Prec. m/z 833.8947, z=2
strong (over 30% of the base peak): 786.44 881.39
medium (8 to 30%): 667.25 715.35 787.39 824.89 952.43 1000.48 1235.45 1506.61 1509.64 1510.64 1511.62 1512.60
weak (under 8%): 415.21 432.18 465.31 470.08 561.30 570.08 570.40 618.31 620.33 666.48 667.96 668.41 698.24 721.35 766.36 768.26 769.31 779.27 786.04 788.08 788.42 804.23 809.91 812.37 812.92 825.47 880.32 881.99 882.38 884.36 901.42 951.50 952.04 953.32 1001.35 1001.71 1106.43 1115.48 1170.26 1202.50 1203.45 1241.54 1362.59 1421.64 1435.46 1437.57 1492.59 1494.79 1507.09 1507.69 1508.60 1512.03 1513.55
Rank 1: [TMTpro]-C[Carbamidomethyl]SDVDAPGEWAR (confidence 99%)
Chemical formula: C64[13C]7H108N18[15N]2O24S; Error: +0.4 ppm; Protein match: SnoaL-like domain-containing protein (KY5_8009, A0A291QNA7); Location: 72-83; Species: Streptomyces formicae; Order not shown by the fragments: P7-E9, W10-A11
Identified fragments:
* 786.44 = y7+
* 881.39 = b5+
* 1000.48 = y9+
* 667.25 = b3+
* 952.43 = b6+
* 787.39 = y7+ M+1
* 1235.45 = b9+
* 824.89 = precursor-H2O++
* 715.35 = y6+
* 432.18 = y3+
* 1202.50 = y11+
* 901.42 = y8+
* 766.36 = b4+
* 465.31 = b1+
* 1492.59 = b11+
* 768.26 = y7-H2O+
* 698.24 = y6-NH3+
* 1115.48 = y10+
* 1001.35 = y9+ M+1
* 953.32 = b6+ M+1
* 1203.45 = y11+ M+1

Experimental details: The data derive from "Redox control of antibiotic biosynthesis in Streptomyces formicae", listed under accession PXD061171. Sample source (organism): Streptomyces formicae. The sample: material: whole-cell biomass; medium: SFM agar; time: 5 days growth. The sample was digested using trypsin. How were the spectra acquired? On Orbitrap Eclipse, using CID. Fragment tolerance: 0.5 m/z.